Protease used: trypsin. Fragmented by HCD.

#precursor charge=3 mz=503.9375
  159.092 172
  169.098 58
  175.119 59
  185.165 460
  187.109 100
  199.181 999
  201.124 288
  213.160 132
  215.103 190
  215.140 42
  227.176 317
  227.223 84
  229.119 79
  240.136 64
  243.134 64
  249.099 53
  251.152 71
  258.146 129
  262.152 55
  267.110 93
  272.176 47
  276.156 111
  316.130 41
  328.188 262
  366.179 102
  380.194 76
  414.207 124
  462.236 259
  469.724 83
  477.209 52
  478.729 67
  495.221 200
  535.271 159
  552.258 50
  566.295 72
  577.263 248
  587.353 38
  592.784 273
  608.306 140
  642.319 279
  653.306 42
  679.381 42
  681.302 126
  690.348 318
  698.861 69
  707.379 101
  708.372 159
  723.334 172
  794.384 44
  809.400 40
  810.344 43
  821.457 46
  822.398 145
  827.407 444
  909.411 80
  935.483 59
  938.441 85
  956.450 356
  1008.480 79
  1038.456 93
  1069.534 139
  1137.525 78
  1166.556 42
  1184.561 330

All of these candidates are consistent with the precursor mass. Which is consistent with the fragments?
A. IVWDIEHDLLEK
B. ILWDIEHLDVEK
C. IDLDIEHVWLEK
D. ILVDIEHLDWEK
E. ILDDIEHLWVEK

D, namely ILVDIEHLDWEK.

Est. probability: 99%
Matched peaks:
immonium W	159.092
int LV-CO	185.165
int VD-CO	187.109
a2	199.181
int DI-CO	201.124
int LV	213.160
int VD	215.103
int IE-CO	215.140
b2	227.176
int DI	229.119
int IE	243.134
int EH-H2O	249.099
int HL	251.152
y2-H2O	258.146
int EH	267.110
y2	276.156
int WE	316.130
int LVD	328.188
int HLD	366.179
int IEH	380.194
y6++	414.207
y3	462.236
y7-H2O++	469.724
y7++	478.729
int DIEH	495.221
y8++	535.271
int HLDW	552.258
y4	577.263
y9++	592.784
y10++	642.319
y5	690.348
y11++	698.861
y6-H2O	809.400
y6	827.407
y7-H2O	938.441
y7	956.450
y8	1069.534
y9-H2O	1166.556
y9	1184.561